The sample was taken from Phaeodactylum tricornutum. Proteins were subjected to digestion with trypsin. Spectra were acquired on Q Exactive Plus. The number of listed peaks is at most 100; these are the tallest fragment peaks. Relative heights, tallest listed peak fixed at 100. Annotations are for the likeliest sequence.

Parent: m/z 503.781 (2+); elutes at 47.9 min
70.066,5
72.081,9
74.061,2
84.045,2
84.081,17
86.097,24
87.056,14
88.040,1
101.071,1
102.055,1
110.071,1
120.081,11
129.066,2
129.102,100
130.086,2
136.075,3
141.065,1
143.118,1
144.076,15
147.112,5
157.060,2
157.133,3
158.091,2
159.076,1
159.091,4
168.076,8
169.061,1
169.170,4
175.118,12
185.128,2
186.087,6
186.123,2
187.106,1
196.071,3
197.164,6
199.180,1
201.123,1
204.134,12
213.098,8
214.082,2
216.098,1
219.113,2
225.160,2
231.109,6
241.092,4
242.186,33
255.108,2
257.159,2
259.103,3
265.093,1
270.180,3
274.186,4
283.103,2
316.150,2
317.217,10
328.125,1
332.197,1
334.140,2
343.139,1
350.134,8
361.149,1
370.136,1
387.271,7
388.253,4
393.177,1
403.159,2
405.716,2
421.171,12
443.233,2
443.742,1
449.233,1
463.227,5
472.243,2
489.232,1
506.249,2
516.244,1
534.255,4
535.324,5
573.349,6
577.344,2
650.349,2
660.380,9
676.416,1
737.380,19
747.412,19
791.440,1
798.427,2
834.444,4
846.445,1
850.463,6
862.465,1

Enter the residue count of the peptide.
It contains 9 residues.

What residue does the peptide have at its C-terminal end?
Lysine, i.e. K.

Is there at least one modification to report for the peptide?
The answer is yes: carbamidomethylation on the N-terminus.

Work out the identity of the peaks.
129.102 [a1]; 242.186 [a2]; 86.097 [immonium L/I]; 737.380 [y7]; 84.081 [immonium K-NH3]; 421.171 [int. SDFA]; 204.134 [y2]; 120.081 [immonium F]; 317.217 [y3]; 72.081 [immonium V]; 350.134 [int. SDF]; 850.463 [y8]; 147.112 [y1]; 535.324 [y5]; 388.253 [y4]; 157.133 [int. AL-CO]; 270.180 [b2]; 130.086 [y1-NH3]; 186.123 [y2-H2O]; 219.113 [int. FA]; 185.128 [int. AL]; 650.349 [y6]; 334.140 [int. DFA]; 472.243 [b4]; 316.150 [int. LSD]; 201.123 [int. LS]; 332.197 [int. FAL]; 88.040 [immonium D]; 187.106 [y2-NH3]

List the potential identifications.
(cam)-VLSDFALGK (0.90)

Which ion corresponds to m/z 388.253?
The peak at m/z 388.253 belongs to y4, i.e. the last 4 residues (ALGK), charge 1+.